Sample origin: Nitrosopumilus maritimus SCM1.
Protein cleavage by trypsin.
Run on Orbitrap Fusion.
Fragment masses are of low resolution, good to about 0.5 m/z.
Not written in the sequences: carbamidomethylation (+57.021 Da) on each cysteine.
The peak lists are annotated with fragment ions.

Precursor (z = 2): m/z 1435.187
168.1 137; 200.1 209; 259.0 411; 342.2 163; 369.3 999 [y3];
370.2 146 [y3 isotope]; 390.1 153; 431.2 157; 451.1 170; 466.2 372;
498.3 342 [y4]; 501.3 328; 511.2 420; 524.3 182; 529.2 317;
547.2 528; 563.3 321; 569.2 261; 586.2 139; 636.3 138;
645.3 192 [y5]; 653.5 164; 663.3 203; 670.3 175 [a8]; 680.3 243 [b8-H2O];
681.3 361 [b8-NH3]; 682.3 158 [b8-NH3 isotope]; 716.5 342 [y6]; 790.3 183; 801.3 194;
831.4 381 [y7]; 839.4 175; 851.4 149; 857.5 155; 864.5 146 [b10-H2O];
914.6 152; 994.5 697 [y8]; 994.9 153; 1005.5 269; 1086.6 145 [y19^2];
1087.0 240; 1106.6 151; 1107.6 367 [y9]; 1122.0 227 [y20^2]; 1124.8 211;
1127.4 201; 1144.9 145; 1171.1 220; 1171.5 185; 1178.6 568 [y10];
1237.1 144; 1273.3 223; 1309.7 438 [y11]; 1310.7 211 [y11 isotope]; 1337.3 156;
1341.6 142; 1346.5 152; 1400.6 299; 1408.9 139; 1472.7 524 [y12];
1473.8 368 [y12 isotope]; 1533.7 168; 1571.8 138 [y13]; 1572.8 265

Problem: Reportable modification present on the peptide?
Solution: No, nothing to report.

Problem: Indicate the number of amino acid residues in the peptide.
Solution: Number of residues: 27.

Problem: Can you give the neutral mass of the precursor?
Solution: Result 2868.359 Da; calc: (m/z − 1.00728) × 2.

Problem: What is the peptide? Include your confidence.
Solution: GVIENGGAPSSNTNVYMALYDAFEPPR [firm]

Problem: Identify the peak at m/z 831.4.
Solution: The signal at m/z 831.4 is annotated y7: the last 7 residues (DAFEPPR), charge 1+.

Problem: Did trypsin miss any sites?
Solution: No site was missed.

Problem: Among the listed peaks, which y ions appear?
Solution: y3, y4, y5, y6, y7, y8, y9, y10, y11, y12, y13, y19 and y20.

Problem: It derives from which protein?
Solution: Uncharacterized protein (Nmar_1495, A9A4T7), residues 152 to 178.